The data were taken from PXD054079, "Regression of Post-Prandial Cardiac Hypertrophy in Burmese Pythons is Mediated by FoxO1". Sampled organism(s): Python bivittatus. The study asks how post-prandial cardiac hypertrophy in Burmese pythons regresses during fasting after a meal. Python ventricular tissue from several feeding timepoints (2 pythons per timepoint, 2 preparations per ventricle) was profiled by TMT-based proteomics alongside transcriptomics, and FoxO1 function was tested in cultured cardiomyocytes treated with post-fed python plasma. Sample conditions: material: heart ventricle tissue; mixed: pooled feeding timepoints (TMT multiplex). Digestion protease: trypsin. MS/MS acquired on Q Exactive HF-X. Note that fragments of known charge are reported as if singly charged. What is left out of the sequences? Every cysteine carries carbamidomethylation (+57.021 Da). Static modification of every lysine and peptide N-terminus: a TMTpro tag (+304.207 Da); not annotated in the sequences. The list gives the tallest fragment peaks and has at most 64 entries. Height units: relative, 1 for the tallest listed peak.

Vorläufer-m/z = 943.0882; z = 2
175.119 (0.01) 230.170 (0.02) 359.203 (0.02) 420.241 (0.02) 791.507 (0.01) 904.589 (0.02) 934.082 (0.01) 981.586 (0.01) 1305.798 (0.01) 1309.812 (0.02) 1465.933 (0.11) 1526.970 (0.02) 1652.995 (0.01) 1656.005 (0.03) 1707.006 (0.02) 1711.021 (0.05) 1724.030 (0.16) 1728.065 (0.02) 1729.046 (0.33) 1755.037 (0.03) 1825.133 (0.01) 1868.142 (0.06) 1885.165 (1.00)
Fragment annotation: 175.119 [y1], 359.203 [y3], 420.241 [b1], 791.507 [y4], 904.589 [y5], 934.082 [precursor-H2O++], 981.586 [b3], 1465.933 [y7], 1526.970 [b5], 1885.165 [precursor]
Candidate peptides:
- DKEIKPSR (90%)
Molecular formula: C65[13C]21H148N16[15N]6O23; Theoretical neutral mass: 1884.1614 Da; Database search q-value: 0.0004; Source protein: Titin (TTN, A0A9F5I8Y1); Protein positions: 3360-3367; Species: Python bivittatus; Neutral mass: 1884.162 Da